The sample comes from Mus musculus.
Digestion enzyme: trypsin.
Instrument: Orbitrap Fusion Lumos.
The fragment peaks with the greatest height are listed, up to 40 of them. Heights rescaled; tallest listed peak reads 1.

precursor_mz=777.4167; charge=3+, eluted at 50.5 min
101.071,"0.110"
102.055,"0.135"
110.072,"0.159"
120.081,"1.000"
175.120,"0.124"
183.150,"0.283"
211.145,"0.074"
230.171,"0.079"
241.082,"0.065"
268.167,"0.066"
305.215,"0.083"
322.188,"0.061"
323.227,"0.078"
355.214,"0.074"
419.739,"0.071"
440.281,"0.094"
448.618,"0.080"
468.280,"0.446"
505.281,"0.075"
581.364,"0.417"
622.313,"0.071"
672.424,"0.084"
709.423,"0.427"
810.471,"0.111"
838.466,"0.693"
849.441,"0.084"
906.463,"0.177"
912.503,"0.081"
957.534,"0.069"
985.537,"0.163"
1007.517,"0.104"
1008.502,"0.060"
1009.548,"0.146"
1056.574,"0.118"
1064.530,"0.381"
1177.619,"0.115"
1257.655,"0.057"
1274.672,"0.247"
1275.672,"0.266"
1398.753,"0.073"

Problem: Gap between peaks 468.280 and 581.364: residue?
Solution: Here the gap is 113.084, a match for leucine or isoleucine (L/I) with its residue mass of 113.084.

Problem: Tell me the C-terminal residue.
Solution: R, that is, arginine.

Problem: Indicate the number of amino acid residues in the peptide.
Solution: Residues: 18.

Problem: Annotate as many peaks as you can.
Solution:
- y1 +R, 175.120
- y2 +F, 322.188
- y4 +YH, 622.313
- y7 +GGL, 849.441
- y8 +G, 906.463
- y9 +T, 1007.517
- y10 +G, 1064.530
- y11 +L, 1177.619
- y12 +P, 1274.672
- b1 +(tmtpro)-Y, 468.280
- b2 +L, 581.364
- b3 +Q, 709.423
- b4 +E, 838.466
- b5 +F, 985.537
- b6 +A, 1056.574
- y12-17, 1257.655
- a1, 440.281
- a4, 810.471
- internal-PL-28, 183.150
- internal-PL, 211.145
- internal-PLG, 268.167
- immonium Q, 101.071
- immonium E, 102.055
- immonium H, 110.072
- immonium F, 120.081
- intact tag, 305.215
- y12 isotope, 1275.672

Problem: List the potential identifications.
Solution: (tmtpro)-YLQEFAPLGTGGGLYHFR
How sure: secure, 99%

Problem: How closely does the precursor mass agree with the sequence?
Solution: The computed m/z is 777.4133; the error is therefore +4.4 ppm.

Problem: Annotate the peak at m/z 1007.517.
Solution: m/z 1007.517 corresponds to y9, i.e. the last 9 residues (TGGGLYHFR), charge 1+.

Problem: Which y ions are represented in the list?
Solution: y1, y2, y4, y7, y8, y9, y10, y11 and y12.